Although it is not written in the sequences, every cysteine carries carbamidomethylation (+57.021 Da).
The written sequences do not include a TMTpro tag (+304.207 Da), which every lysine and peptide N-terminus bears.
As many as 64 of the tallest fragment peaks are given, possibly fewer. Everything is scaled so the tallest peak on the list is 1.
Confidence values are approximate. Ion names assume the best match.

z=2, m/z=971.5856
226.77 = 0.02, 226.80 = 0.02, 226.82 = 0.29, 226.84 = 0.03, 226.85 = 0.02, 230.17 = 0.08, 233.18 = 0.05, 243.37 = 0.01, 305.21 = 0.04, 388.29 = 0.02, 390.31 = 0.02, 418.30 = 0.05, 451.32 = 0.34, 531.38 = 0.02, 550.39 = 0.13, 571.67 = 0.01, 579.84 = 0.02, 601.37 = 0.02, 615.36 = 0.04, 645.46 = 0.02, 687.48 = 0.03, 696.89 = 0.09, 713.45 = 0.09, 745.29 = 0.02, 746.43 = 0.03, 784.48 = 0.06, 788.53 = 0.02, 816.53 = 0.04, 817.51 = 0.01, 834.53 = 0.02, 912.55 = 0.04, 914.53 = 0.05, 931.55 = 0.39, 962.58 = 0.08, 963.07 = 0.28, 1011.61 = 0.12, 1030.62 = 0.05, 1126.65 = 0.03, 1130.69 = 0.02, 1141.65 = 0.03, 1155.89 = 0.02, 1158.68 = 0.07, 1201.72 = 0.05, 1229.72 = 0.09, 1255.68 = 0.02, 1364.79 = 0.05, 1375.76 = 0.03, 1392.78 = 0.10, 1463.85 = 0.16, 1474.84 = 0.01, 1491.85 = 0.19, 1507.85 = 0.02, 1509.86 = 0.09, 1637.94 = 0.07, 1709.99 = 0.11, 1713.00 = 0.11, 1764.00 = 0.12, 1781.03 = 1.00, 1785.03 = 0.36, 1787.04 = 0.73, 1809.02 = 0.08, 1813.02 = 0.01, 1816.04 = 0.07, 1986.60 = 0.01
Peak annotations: 451.32 y(1) | 550.39 y(2) | 713.45 y(3) | 784.48 y(4) | 912.55 y(5) | 1011.61 y(6) | 1126.65 y(7) | 1255.68 y(8) | 418.30 b(1) | 531.38 b(2) | 687.48 b(3) | 816.53 b(4) | 931.55 b(5) | 1030.62 b(6) | 1158.68 b(7) | 579.84 b(7)^2 | 1229.72 b(8) | 615.36 b(8)^2 | 1392.78 b(9) | 696.89 b(9)^2 | 1491.85 b(10) | 746.43 b(10)^2 | 1507.85 y(10)-NH3 | 914.53 b(5)-NH3 | 1141.65 b(7)-NH3 | 1375.76 b(9)-NH3 | 390.31 a(1) | 788.53 a(4) | 1130.69 a(7) | 1201.72 a(8) | 1364.79 a(9) | 1463.85 a(10) | 962.58 parent-H2O^2 | 963.07 parent-NH3^2 | 305.21 tag ion
First choice: ILREDVQAYVK
Assignment confidence: 0.99
Monoisotopic mass: 1941.1544 Da
Mass error: +1.1 ppm
Explained intensity: 45%

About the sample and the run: Digestion of the proteins employed trypsin. Mass spectrometer: Orbitrap Fusion Lumos.